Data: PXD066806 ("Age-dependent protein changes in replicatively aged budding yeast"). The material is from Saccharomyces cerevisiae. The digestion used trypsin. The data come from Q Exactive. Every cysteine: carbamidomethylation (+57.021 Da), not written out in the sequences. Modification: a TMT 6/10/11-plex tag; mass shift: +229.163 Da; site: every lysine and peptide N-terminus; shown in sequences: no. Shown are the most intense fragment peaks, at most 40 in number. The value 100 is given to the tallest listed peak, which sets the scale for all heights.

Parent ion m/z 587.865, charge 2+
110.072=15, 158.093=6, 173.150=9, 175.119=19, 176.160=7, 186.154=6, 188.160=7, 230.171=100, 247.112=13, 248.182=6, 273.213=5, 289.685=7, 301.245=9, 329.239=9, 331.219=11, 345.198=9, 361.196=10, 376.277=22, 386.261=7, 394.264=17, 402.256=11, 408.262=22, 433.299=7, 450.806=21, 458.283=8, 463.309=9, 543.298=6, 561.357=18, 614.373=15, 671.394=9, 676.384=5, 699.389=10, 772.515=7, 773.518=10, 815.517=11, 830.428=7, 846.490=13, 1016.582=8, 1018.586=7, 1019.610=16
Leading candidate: DIGVGAGK [almost certain]
Explained intensity: 36%; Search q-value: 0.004; From protein: Histone deacetylase RPD3 (RPD3, P32561); Location: 223-230; Protein's organism: Saccharomyces cerevisiae; Residues whose order the peaks leave open: G3-V4
Annotation:
110.072=15 = ?, 158.093=6 = ?, 173.150=9 = ?, 175.119=19 = ?, 176.160=7 = ?, 186.154=6 = ?, 188.160=7 = ?, 230.171=100 = whole tag, 247.112=13 = ?, 248.182=6 = ?, 273.213=5 = ?, 289.685=7 = ?, 301.245=9 = ?, 329.239=9 = ?, 331.219=11 = ?, 345.198=9 = b1, 361.196=10 = ?, 376.277=22 = y1, 386.261=7 = ?, 394.264=17 = ?, 402.256=11 = ?, 408.262=22 = ?, 433.299=7 = y2, 450.806=21 = ?, 458.283=8 = b2, 463.309=9 = ?, 543.298=6 = ?, 561.357=18 = y4, 614.373=15 = b4, 671.394=9 = b5, 676.384=5 = ?, 699.389=10 = ?, 772.515=7 = ?, 773.518=10 = ?, 815.517=11 = ?, 830.428=7 = ?, 846.490=13 = ?, 1016.582=8 = ?, 1018.586=7 = ?, 1019.610=16 = ?